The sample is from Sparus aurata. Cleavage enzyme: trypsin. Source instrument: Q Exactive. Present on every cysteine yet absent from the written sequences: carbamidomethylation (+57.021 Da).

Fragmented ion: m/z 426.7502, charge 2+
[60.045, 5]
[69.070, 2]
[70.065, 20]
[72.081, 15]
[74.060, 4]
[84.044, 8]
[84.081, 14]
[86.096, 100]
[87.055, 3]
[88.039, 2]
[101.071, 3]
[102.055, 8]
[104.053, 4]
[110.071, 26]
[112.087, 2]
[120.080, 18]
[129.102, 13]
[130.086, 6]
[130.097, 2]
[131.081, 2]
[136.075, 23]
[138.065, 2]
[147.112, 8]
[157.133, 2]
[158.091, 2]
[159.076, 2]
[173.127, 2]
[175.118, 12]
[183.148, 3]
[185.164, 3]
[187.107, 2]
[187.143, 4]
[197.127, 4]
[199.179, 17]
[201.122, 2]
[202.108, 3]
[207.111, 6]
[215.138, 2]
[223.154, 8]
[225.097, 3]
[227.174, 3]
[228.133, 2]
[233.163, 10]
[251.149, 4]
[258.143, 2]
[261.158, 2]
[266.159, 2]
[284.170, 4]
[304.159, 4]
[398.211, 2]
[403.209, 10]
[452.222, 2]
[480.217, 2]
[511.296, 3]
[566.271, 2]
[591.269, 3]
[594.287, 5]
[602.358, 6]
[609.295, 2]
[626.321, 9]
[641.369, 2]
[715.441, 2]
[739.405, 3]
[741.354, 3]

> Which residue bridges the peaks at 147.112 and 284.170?
Observed difference: 137.058. Matching residue: histidine (H). Residue mass: 137.059.

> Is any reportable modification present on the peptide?
The answer is no.

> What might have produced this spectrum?
LLDLNHK
How sure: confident, 99%
Could also be: none

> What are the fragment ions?
147.112: y1 | 284.170: y2 | 398.211: y3 | 511.296: y4 | 626.321: y5 | 739.405: y6 | 227.174: b2 | 129.102: y1-H2O | 130.086: y1-NH3 | 266.159: y2-H2O | 609.295: y5-NH3 | 199.179: a2 | 228.133: internal LN | 480.217: internal DLNH | 84.081: imm K-NH3 | 86.096: imm L/I | 87.055: imm N | 88.039: imm D | 110.071: imm H

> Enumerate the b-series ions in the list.
b2.